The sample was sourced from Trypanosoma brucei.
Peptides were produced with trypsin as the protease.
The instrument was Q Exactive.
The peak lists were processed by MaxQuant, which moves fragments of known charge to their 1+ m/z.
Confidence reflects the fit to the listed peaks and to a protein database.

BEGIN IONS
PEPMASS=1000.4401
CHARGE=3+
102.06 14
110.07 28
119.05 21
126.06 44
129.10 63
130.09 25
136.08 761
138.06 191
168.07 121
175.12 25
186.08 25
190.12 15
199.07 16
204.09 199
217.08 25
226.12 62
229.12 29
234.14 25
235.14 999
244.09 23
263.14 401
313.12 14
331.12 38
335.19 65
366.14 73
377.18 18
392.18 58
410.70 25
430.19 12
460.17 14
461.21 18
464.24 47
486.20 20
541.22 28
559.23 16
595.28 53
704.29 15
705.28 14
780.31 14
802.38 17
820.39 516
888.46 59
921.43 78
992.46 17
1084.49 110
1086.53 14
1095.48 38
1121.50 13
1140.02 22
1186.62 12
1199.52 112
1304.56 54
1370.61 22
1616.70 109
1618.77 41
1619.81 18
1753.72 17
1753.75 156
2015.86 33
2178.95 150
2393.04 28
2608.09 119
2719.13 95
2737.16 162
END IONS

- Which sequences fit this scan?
  YVESENVYYVHGC[Carbamidomethyl]SIDYTPQMETSK
Probability: 99%

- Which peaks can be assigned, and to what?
  - y2, 234.14
- y3, 335.19
- y4, 464.24
- y5, 595.28
- y7, 820.39
- y7(2+), 410.70
- y8, 921.43
- y9, 1084.49
- y10, 1199.52
- y14, 1616.70
- y15, 1753.75
- y17, 2015.86
- y18, 2178.95
- y22, 2608.09
- y22(2+), 1304.56
- y23, 2737.16
- b2, 263.14
- b3, 392.18
- y1-H2O, 129.10
- y1-NH3, 130.09
- y7-H2O, 802.38
- y23-H2O, 2719.13
- b4-H2O, 461.21
- b6-H2O, 704.29
- b6-NH3, 705.28
- a2, 235.14
- int. ES-H2O, 199.07
- int. ES, 217.08
- int. PQ, 226.12
- int. VE, 229.12
- int. EN, 244.09
- int. SEN-H2O, 313.12
- int. SEN, 331.12
- int. NVY, 377.18
- int. SENV, 430.19
- int. ESEN, 460.17
- int. PQME, 486.20
- imm. E, 102.06
- imm. H, 110.07
- imm. Y, 136.08

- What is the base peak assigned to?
  The annotation at m/z 235.14 is a2, which stands for the first 2 residues (YV), charge 1+, minus CO.

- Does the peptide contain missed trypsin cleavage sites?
  No missed sites.

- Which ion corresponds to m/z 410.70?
  m/z 410.70, ion y7(2+), the last 7 residues (PQMETSK), charge 2+.